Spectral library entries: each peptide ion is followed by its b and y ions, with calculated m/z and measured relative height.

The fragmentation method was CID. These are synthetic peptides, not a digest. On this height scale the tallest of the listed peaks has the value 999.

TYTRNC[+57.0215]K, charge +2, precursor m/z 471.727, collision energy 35
147.1128	173 <y1>;
265.1183	207 <b2>;
289.1474	53 <y4 2+>;
307.1435	123 <y2>;
339.6712	364 <y5 2+>;
366.1660	100 <b3>;
421.1864	974 <y3>;
421.2029	974 <y6 2+>;
522.2671	131 <b4>;
577.2875	179 <y4>;
636.3100	124 <b5>;
678.3351	999 <y5>;
796.3406	336 <b6>;
841.3985	58 <y6>

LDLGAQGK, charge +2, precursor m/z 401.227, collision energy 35
147.1128	13 <y1>;
202.1186	14 <y4 2+>;
204.1343	58 <y2>;
229.1183	450 <b2>;
287.1714	81 <y6 2+>;
332.1928	54 <y3>;
342.2024	151 <b3>;
344.6848	11 <y7 2+>;
460.2514	510 <y5>;
470.2609	31 <b5>;
573.3355	999 <y6>;
598.3195	31 <b6>;
655.3409	17 <b7>;
688.3624	145 <y7>

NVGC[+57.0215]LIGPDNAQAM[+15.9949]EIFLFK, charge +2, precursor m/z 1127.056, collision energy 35
407.2653	42 <y3>;
431.1707	14 <b4>;
544.2548	57 <b5>;
554.3337	146 <y4>;
607.3179	21 <y10 2+>;
657.3389	267 <b6>;
664.3394	25 <y11 2+>;
667.4178	58 <y5>;
714.3604	62 <b7>;
770.3792	26 <y13 2+>;
796.4603	79 <y6>;
798.8900	87 <y14 2+>;
811.4131	61 <b8>;
855.4320	36 <y15 2+>;
911.9741	85 <y16 2+>;
926.4400	125 <b9>;
943.4957	75 <y7>;
991.9894	236 <y17 2+>;
1014.5328	262 <y8>;
1020.5001	271 <y18 2+>;
1040.4829	124 <b10>;
1111.5200	102 <b11>;
1142.5914	54 <y9>;
1213.6285	224 <y10>;
1239.5786	79 <b12>;
1310.6157	77 <b13>;
1327.6715	167 <y11>;
1442.6985	131 <y12>;
1457.6511	24 <b14>;
1539.7512	327 <y13>;
1586.6937	26 <b15>;
1596.7727	999 <y14>;
1699.7778	79 <b16>;
1709.8567	92 <y15>;
1822.9408	19 <y16>;
1846.8462	62 <b17>;
1959.9303	28 <b18>

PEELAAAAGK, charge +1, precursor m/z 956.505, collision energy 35
275.1714	11 <y3>;
346.2085	136 <y4>;
356.1452	377 <b3>;
417.2456	256 <y5>;
469.2293	387 <b4>;
488.2827	167 <y6>;
540.2664	249 <b5>;
601.3668	256 <y7>;
611.3035	552 <b6>;
682.3406	999 <b7>;
730.4094	377 <y8>;
753.3777	848 <b8>;
810.3992	266 <b9>;
859.4520	48 <y9>

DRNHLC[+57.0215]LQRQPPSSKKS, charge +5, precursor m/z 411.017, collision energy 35
121.4181	1 <y3 3+>;
150.4288	3 <y4 3+>;
175.0839	10 <b4 3+>;
179.4395	6 <y5 3+>;
193.5928	9 <b3 2+>;
225.1396	42 <y4 2+>;
234.1448	62 <y2>;
244.1413	20 <y7 3+>;
262.1222	167 <b4 2+>;
266.1221	16 <b6 3+>;
272.1353	24 <b2>;
317.1819	30 <y6 2+>;
318.6642	185 <b5 2+>;
338.8612	26 <y9 3+>;
346.5030	35 <b8 3+>;
362.2398	58 <y3>;
365.7083	204 <y7 2+>;
381.5474	275 <y10 3+>;
386.1783	249 <b3>;
398.5367	999 <b9 3+>;
398.6796	999 <b6 2+>;
419.2421	102 <y11 3+>;
441.2229	790 <b10 3+>;
449.2718	209 <y4>;
455.2216	159 <b7 2+>;
472.5856	755 <y12 3+>;
473.5739	342 <b11 3+>;
505.9248	235 <b12 3+>;
507.7882	108 <y9 2+>;
510.2803	236 <y13 3+>;
519.2509	126 <b8 2+>;
523.2372	404 <b4>;
534.9354	110 <b13 3+>;
536.3038	146 <y5>;
555.9666	17 <y14 3+>;
571.8174	47 <y10 2+>;
597.3015	68 <b9 2+>;
606.6444	101 <b15 3+>;
628.3595	96 <y11 2+>;
633.3566	72 <y6>;
636.3212	25 <b5>;
649.3428	10 <b16 3+>;
661.3307	135 <b10 2+>;
708.3748	26 <y12 2+>;
730.4094	32 <y7>;
758.3835	2 <b12 2+>;
796.3519	1 <b6>;
801.8995	14 <b13 2+>;
833.4463	1 <y14 2+>;
845.4155	26 <b14 2+>;
858.4680	1 <y8>;
909.4360	3 <b7>;
909.4630	3 <b15 2+>;
968.5183	1 <y16 2+>;
1037.4945	2 <b8>

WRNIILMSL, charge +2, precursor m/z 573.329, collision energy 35
219.1339	307 <y2>;
342.2030	12 <b5 2+>;
343.1877	17 <b2>;
350.1744	178 <y3>;
398.7451	17 <b6 2+>;
457.2306	20 <b3>;
463.2585	168 <y4>;
464.2653	173 <b7 2+>;
480.2890	5 <y8 2+>;
507.7813	999 <b8 2+>;
683.3987	294 <b5>;
689.4266	5 <y6>;
796.4828	326 <b6>;
803.4695	22 <y7>;
927.5233	510 <b7>;
959.5707	3 <y8>;
1014.5554	67 <b8>

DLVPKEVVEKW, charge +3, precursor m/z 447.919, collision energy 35
205.0972	12 <y1>;
229.1183	273 <b2>;
231.6210	1 <y3 2+>;
277.1708	1 <b5 2+>;
281.1552	28 <y4 2+>;
328.1867	190 <b3>;
330.6894	10 <y5 2+>;
333.1921	8 <y2>;
341.6921	5 <b6 2+>;
391.2263	28 <b7 2+>;
395.2107	3 <y6 2+>;
425.2395	6 <b4>;
440.7606	22 <b8 2+>;
459.2582	6 <y7 2+>;
462.2347	46 <y3>;
505.2819	4 <b9 2+>;
507.7846	999 <y8 2+>;
553.3344	13 <b5>;
557.3188	663 <y9 2+>;
561.3031	53 <y4>;
569.3293	6 <b10 2+>;
613.8608	2 <y10 2+>;
660.3715	4 <y5>;
682.3770	19 <b6>;
781.4454	23 <b7>;
789.4141	2 <y6>;
880.5139	1 <b8>;
1009.5565	1 <b9>